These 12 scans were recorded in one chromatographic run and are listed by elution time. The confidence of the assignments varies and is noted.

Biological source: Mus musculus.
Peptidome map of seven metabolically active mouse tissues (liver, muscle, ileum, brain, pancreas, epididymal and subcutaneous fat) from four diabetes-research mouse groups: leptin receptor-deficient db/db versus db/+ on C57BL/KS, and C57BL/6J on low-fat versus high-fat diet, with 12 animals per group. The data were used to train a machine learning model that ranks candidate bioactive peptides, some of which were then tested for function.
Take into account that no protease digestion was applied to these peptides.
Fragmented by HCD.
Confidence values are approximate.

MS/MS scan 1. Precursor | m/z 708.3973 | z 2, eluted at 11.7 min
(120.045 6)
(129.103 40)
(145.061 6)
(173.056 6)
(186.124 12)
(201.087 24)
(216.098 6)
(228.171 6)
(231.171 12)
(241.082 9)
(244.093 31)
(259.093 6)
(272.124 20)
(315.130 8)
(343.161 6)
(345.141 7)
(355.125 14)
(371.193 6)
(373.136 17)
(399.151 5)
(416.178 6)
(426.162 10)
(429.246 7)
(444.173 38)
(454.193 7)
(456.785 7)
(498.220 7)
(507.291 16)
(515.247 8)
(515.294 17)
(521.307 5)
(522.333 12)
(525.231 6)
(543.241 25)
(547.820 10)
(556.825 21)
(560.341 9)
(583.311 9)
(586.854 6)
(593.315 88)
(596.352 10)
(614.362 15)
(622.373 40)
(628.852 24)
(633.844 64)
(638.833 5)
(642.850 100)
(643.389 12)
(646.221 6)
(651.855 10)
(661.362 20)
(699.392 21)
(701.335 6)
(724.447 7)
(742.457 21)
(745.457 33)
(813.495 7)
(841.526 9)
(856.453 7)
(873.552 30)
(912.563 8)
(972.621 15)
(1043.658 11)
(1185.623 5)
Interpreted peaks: y2 231.171; y6 560.341; y8 745.457; y9 873.552; y10 972.621; y11 1043.658; y11++ 522.333; y12++ 586.854; y13++ 622.373; b2 173.056; b3 244.093; b4 373.136; b5 444.173; b6 543.241; b9 856.453; b13 1185.623; b13++ 593.315; b14++ 642.850; b4-H2O 355.125; b5-H2O 426.162; b6-H2O 525.231; b14-H2O++ 633.844; a2 145.061; a3 216.098; a4 345.141; a5 416.178; a6 515.247; parent-H2O++ 699.392; internal-KG 186.124; internal-AE 201.087; internal-VK 228.171; internal-AEA 272.124; internal-AEAV 371.193
Sequence: GDAEAVKGKGSGKVL
Est. probability: 0.99

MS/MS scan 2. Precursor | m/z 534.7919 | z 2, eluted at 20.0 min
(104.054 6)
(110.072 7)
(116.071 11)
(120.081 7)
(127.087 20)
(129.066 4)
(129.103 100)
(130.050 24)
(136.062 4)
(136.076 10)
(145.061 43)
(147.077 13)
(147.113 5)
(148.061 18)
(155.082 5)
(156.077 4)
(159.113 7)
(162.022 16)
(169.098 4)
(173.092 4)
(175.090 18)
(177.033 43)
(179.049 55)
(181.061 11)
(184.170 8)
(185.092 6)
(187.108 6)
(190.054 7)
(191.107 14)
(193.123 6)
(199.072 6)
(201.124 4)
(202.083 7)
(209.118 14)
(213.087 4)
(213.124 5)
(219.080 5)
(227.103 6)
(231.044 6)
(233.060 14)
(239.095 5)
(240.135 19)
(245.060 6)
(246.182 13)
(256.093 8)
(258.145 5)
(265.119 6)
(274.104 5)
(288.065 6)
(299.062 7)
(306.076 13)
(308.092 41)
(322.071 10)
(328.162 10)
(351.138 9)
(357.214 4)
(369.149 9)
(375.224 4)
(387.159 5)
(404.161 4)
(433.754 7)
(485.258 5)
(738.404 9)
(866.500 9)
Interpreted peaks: y2 246.182; y3 375.224; y6 738.404; y7 866.500; y7++ 433.754; y3-H2O 357.214; a2 175.090; Imm-M 104.054; Imm-Y 136.076
Sequence: AMKTYVEKV
Est. probability: 0.90

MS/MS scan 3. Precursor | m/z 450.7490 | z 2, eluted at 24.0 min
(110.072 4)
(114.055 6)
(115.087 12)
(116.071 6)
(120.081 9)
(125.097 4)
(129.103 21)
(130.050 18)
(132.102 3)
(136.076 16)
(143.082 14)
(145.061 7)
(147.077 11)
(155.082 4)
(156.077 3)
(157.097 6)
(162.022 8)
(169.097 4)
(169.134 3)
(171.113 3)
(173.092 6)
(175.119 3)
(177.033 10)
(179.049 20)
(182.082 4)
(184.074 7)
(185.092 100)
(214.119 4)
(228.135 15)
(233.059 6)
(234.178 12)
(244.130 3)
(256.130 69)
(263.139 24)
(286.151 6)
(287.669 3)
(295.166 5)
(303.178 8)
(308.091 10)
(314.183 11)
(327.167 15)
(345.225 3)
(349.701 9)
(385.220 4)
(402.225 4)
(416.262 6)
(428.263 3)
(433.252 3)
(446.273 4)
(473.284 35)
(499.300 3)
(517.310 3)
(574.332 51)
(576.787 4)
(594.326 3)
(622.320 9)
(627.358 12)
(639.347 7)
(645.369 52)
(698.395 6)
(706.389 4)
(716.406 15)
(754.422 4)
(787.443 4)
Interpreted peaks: y1 147.077; y2 303.178; y3 416.262; y4 473.284; y5 574.332; y5++ 287.669; y6 645.369; y7 716.406; y8 787.443; b1 114.055; b2 185.092; b3 256.130; b4 327.167; b8 754.422; y1-NH3 130.050; y2-NH3 286.151; y6-H2O 627.358; y6-H2O++ 314.183; y7-H2O 698.395; y7-H2O++ 349.701; y8-H2O++ 385.220; a2 157.097; a3 228.135; internal-AA-CO 115.087; internal-AA 143.082; internal-AT-H2O 155.082; internal-GL 171.113; internal-AT 173.092; internal-AAA 214.119; internal-AAT 244.130; internal-TGLR 428.263
Sequence: [+42.0106]-AAAATGLRQ
Est. probability: 0.99

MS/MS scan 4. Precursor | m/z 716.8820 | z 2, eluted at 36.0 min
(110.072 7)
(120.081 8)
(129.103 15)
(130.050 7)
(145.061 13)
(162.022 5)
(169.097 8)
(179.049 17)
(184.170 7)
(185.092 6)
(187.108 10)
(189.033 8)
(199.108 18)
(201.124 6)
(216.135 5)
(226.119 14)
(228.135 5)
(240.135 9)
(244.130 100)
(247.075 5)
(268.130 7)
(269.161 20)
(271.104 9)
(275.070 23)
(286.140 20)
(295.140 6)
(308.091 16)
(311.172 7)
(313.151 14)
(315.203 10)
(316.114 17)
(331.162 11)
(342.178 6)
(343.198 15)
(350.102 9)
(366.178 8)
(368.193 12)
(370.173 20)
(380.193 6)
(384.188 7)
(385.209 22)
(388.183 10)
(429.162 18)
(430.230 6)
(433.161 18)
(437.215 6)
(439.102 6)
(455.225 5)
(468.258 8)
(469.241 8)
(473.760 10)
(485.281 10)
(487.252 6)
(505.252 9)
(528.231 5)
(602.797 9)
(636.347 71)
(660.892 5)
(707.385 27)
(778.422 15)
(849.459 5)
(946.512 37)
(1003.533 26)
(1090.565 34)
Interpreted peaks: y2 269.161; y4 468.258; y6 636.347; y7 707.385; y8 778.422; y9 849.459; y10 946.512; y10++ 473.760; y11 1003.533; y12 1090.565; b2 145.061; b3 244.130; b4 343.198; b5 430.230; b6 487.252; y3-NH3 380.193; b3-H2O 226.119; b6-H2O 469.241; a3 216.135; a4 315.203; internal-PA 169.097; internal-VS 187.108; internal-PAA 240.135; internal-PAAA 311.172; internal-SGPA 313.151; internal-PAAQ 368.193; internal-PAAQH 505.252; Imm-H 110.072
Sequence: SGVVSGPAAAPAAQHL
Est. probability: 0.99

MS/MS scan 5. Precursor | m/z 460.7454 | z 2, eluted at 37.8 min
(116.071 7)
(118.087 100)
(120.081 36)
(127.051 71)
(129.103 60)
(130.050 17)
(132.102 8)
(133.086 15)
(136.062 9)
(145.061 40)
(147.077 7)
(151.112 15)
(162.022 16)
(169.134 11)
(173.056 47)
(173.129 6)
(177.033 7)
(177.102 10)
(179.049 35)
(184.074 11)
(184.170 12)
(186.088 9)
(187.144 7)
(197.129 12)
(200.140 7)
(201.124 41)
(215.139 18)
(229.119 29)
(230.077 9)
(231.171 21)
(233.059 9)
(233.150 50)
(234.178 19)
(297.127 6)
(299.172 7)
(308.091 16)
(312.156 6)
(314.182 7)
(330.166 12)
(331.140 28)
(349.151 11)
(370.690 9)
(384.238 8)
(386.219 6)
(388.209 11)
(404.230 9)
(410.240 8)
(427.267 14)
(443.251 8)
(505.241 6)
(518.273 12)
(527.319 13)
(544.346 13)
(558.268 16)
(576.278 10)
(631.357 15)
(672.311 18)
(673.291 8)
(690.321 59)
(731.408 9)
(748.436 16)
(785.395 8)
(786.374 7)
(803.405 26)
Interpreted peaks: y1 118.087; y2 231.171; y5 544.346; y7 748.436; b2 173.056; b3 230.077; b5 505.241; b6 576.278; b7 690.321; b8 803.405; y5-NH3 527.319; y7-NH3 731.408; b6-H2O 558.268; b7-H2O 672.311; b7-NH3 673.291; b8-H2O 785.395; b8-NH3 786.374; a2 145.061; internal-ANL 299.172; internal-KAN 314.182; internal-GFKA 404.230; internal-KANL 427.267; Imm-F 120.081
Sequence: GDGFKANLV
Est. probability: 0.99

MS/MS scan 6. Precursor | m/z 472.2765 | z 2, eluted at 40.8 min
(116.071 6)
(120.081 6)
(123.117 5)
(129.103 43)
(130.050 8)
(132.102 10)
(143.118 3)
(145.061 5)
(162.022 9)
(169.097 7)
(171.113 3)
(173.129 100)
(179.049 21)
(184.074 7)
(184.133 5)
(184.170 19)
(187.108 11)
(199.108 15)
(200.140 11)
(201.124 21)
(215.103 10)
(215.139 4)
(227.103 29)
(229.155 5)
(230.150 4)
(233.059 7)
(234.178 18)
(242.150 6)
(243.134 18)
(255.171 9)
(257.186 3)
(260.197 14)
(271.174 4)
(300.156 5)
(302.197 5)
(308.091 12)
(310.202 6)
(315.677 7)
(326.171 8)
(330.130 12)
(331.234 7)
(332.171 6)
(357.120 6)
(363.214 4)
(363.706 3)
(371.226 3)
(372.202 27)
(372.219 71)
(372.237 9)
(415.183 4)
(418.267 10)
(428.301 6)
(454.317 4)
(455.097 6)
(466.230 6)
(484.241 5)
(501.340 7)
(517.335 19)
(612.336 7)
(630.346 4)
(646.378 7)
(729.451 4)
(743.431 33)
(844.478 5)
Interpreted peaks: y1 132.102; y2 260.197; y3 331.234; y5 501.340; y7 729.451; y8 844.478; b2 215.103; b3 330.130; a2 187.108
Sequence: VDDIAVAKI
Est. probability: 0.90
Further peaks fit a co-eluting peptide: SLPEVGTKL, 2+, precursor 472.28. Ions: b2 201.124; y4 418.267; y5 517.335; y6 646.378; y7 743.431

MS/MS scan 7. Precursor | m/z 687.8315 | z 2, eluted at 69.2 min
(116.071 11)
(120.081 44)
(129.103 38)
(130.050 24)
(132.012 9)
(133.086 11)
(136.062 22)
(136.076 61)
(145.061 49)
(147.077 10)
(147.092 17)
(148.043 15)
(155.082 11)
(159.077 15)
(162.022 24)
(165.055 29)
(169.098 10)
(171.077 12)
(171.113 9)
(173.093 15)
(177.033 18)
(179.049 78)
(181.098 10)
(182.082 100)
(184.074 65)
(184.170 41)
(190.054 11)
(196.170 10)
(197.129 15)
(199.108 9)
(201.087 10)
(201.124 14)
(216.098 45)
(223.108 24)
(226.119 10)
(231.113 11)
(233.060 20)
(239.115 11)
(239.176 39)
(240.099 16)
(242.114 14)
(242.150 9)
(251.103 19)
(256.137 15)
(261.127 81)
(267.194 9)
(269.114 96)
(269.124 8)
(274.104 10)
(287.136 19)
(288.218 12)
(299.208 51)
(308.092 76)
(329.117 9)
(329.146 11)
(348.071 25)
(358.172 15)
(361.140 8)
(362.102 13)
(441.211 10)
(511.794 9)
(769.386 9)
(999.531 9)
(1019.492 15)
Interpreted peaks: y1 182.082; y2 269.114; b2 145.061; b3 216.098; b4 287.136; b5 358.172; y2-H2O 251.103; b4-H2O 269.124; b6-H2O 441.211; b9-H2O 769.386; Imm-F 120.081; Imm-Y 136.076
Sequence: SGAAATQSLFTASY
Est. probability: 0.90

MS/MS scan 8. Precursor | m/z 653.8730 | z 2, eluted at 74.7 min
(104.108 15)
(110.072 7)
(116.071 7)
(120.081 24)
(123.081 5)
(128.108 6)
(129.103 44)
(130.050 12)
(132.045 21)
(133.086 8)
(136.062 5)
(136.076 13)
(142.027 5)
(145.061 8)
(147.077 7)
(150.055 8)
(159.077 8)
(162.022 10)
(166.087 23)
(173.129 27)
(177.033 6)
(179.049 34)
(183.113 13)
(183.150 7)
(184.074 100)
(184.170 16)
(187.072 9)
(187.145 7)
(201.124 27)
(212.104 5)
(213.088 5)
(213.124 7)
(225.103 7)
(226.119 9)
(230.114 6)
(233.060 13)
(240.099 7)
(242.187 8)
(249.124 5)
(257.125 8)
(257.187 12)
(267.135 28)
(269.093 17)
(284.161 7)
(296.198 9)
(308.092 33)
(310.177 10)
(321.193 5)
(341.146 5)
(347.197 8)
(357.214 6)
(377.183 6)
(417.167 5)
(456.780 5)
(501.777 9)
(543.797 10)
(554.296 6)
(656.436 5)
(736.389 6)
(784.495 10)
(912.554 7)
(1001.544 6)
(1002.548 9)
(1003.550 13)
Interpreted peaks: y1 166.087; y2 267.135; b2 201.124; b6 656.436; b7 784.495; b8 912.554; b8++ 456.780; y2-H2O 249.124; y3-H2O 377.183; b2-H2O 183.113; b3-H2O 296.198; a2 173.129; Imm-F 120.081
Sequence: VTLKTLQQQTF
Est. probability: 0.99

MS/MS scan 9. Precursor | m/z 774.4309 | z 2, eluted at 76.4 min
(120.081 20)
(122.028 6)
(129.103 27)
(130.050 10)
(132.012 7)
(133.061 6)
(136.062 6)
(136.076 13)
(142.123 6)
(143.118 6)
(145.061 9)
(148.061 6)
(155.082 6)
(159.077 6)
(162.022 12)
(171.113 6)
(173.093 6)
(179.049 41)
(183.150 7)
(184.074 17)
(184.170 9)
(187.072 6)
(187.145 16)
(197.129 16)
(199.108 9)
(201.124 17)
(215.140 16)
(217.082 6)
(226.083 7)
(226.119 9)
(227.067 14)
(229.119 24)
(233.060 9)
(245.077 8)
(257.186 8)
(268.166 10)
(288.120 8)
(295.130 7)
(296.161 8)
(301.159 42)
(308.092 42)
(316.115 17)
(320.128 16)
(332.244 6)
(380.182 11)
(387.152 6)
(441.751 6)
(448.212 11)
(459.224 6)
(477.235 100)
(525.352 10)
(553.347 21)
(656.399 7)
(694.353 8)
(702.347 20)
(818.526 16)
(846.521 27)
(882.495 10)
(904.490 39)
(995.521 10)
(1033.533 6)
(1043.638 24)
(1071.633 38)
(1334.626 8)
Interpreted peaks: y3 380.182; y4 477.235; y7 702.347; y10 995.521; b5 553.347; b8 846.521; b11 1071.633; y4-H2O 459.224; a5 525.352; a8 818.526; a11 1043.638; internal-PGA 226.119; internal-PPT 296.161; Imm-Y 136.076
Sequence: RLSPVPPVPGAPPTY
Est. probability: 0.90
Further peaks fit a co-eluting peptide: ITADDEPLGRVSFE, 2+, precursor 774.88. Ions: y1 148.061; b2 215.140; y2 295.130; y6 694.353; y8 904.490; y9 1033.533; y12 1334.626

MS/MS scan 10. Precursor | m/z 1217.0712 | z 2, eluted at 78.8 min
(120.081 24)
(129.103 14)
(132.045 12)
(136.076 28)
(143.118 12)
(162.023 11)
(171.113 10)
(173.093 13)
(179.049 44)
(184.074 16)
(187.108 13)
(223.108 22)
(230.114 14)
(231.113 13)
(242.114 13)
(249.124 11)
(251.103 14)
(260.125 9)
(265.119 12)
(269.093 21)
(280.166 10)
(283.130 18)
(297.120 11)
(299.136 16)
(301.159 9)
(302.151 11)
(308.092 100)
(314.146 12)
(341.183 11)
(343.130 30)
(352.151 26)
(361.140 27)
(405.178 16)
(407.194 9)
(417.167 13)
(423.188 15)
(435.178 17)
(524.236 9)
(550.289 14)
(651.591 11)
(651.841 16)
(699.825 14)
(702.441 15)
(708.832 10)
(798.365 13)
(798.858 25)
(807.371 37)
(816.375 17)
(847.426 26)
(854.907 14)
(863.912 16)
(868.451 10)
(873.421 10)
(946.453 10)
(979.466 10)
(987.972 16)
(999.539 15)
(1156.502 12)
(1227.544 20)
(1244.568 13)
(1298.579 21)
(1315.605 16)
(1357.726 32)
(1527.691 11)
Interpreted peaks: y2 283.130; b3 314.146; b13 1244.568; b14 1315.605; b15++ 708.832; b17++ 816.375; b19++ 946.453; y2-H2O 265.119; y3-H2O 352.151; y4-H2O 423.188; y5-H2O 524.236; b3-NH3 297.120; b12-NH3 1156.502; b13-NH3 1227.544; b14-NH3 1298.579; b15-H2O++ 699.825; b16-NH3 1527.691; b17-H2O++ 807.371; b18-H2O++ 863.912; b20-H2O++ 987.972; internal-TAS-H2O 242.114; internal-TAS 260.125; internal-FTAS 407.194; Imm-F 120.081; Imm-Y 136.076
Sequence: QGQYVHTGSSGAAATQSLFTASYT
Est. probability: 0.90

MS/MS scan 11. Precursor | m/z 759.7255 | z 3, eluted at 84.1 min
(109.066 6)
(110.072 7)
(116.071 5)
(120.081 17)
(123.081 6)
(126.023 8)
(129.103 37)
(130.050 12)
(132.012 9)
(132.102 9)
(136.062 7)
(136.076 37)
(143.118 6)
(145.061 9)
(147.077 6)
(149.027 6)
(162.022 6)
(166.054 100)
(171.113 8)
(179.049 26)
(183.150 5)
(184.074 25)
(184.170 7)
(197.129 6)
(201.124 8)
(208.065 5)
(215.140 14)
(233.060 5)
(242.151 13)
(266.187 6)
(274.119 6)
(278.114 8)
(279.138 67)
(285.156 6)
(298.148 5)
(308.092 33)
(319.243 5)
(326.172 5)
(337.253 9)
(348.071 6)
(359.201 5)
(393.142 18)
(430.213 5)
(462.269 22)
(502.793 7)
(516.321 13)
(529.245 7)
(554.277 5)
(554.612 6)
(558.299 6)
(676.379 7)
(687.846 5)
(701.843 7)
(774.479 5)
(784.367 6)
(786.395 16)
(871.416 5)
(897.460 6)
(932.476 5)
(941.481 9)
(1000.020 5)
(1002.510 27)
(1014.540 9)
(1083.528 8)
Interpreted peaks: y1 166.054; y2 279.138; b3 242.151; b8 786.395; b11 1083.528; b20++ 1000.020; y2-CH4SO 215.140; b19-H2O++ 941.481
Sequence: AGLADMARPAEKLSTAQSTVLM[+15.9949]
Est. probability: 0.60

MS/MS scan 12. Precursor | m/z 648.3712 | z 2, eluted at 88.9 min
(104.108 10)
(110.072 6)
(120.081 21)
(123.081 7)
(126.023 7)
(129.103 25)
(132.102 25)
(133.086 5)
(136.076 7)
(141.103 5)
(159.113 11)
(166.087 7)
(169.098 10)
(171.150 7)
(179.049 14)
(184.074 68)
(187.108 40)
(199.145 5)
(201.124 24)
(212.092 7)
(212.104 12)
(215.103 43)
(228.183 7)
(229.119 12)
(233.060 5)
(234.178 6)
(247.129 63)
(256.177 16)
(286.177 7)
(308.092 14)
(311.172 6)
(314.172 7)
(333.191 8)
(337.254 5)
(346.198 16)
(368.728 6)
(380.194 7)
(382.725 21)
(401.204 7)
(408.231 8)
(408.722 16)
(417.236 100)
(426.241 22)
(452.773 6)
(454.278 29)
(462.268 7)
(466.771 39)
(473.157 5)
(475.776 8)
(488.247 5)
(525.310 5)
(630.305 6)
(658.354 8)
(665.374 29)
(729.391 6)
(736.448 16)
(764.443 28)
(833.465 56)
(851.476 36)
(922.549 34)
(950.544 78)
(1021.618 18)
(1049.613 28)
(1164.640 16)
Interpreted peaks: y1 132.102; y2 247.129; y3 346.198; b2 256.177; b4 454.278; b6 665.374; b6++ 333.191; b7 764.443; b7++ 382.725; b8 851.476; b8++ 426.241; b9 950.544; b9++ 475.776; b10 1049.613; b10++ 525.310; b11 1164.640; y2-H2O 229.119; b8-H2O 833.465; b8-H2O++ 417.236; b9-H2O++ 466.771; a2 228.183; a7 736.448; a9 922.549; a10 1021.618; internal-VS-CO 159.113; internal-VS-H2O 169.098; internal-VV-CO 171.150; internal-VS 187.108; internal-VV 199.145; internal-PN 212.104; internal-VD 215.103; internal-VSV 286.177; internal-PNV 311.172; internal-VVD 314.172; internal-SVVD 401.204
Sequence: RVPTPNVSVVDL
Est. probability: 0.99